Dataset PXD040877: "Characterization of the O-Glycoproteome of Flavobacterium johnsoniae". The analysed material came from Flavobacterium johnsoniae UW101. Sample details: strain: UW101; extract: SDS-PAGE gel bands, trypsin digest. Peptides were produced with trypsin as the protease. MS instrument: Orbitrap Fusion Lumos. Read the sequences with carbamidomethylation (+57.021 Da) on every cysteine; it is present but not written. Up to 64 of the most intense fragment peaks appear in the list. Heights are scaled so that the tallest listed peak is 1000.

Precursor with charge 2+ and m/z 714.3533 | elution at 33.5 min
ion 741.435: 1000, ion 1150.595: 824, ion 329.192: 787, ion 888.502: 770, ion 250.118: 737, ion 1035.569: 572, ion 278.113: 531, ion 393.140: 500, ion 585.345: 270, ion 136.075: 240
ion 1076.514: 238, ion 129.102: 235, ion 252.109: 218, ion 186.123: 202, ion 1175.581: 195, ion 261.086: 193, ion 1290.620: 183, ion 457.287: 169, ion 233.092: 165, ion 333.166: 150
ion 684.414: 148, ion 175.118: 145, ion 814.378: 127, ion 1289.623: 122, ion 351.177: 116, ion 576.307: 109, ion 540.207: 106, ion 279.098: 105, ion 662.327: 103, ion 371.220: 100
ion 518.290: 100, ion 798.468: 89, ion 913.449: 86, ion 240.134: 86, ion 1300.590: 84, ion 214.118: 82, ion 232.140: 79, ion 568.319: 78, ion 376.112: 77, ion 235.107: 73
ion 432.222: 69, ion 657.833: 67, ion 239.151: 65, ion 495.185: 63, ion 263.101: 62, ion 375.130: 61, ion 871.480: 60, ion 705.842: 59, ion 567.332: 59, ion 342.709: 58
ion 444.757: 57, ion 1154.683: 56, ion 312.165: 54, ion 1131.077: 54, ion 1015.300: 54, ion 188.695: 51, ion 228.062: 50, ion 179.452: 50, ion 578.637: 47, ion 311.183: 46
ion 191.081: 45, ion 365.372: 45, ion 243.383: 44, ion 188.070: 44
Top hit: NYDFFGVQKPGR (99%)
PTMs: none
Chemical formula: C66H94N18O18
Theoretical neutral mass: 1426.6993 Da
Precursor mass error: -5.1 ppm
Intensity explained: 71%
Backbone bonds with an ion: 10 of 11
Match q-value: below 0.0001
Protein match: TonB-dependent receptor, plug (Fjoh_3179, A5FF33)
Species: Flavobacterium johnsoniae
Order not shown by the fragments: N1-Y2
Peak identities: 136.075 imm. Y, 175.118 y1, 232.140 y2, 235.107 int. DF-CO, 250.118 a2, 261.086 b2-NH3, 263.101 int. DF, 278.113 b2, 279.098 int. YD, 311.183 y3-H2O, 312.165 y3-NH3, 329.192 y3, 342.709 y6++, 371.220 y7++, 375.130 b3-H2O, 376.112 b3-NH3, 393.140 b3, 432.222 int. FGVQ, 444.757 y8++, 457.287 y4, 518.290 y9++, 540.207 b4, 568.319 y5-NH3, 585.345 y5, 684.414 y6, 705.842 p-NH3++, 741.435 y7, 871.480 y8-NH3, 888.502 y8, 1035.569 y9, 1150.595 y10